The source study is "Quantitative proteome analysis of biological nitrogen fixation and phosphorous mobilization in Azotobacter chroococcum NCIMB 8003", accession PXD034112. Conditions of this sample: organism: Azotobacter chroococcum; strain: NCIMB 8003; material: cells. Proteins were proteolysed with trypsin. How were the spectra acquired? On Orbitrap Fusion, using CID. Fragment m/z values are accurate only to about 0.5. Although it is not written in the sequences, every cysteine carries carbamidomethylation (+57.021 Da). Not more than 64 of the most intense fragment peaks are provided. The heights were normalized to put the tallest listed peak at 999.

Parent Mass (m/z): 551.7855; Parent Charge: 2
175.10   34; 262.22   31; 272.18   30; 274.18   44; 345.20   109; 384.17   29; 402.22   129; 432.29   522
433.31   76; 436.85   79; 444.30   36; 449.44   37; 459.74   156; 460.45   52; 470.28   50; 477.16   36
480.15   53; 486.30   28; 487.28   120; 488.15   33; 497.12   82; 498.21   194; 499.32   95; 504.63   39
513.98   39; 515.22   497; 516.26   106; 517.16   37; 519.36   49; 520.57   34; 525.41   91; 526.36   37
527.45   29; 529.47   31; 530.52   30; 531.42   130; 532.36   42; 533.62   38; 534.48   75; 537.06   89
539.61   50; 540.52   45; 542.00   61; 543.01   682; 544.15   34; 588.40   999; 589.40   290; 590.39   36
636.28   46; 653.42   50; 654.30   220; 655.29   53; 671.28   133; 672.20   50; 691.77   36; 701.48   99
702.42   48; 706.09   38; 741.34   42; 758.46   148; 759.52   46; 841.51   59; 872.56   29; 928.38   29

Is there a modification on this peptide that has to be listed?
No modifications to list.

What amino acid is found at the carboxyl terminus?
Arginine [R].

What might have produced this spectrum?
* DDNGIGVSAVR [99%]

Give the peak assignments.
175.10 -> y1+, 274.18 -> y2+, 345.20 -> b3+ or y3+, 384.17 -> b4-H2O+, 402.22 -> b4+, 432.29 -> y4+, 433.31 -> y4+ iso1, 487.28 -> a5+, 498.21 -> b5-NH3+, 515.22 -> b5+, 516.26 -> b5+ iso1, 531.42 -> y5+, 532.36 -> y5+ iso1, 543.01 -> p-H2O++, 588.40 -> y6+, 589.40 -> y6+ iso1, 653.42 -> b7-H2O+, 654.30 -> b7-NH3+, 655.29 -> b7-NH3+ iso1, 671.28 -> b7+, 672.20 -> b7+ iso1, 701.48 -> y7+, 702.42 -> y7+ iso1, 741.34 -> b8-NH3+, 758.46 -> y8+, 759.52 -> y8+ iso1, 872.56 -> y9+

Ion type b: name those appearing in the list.
b4, b5 and b7.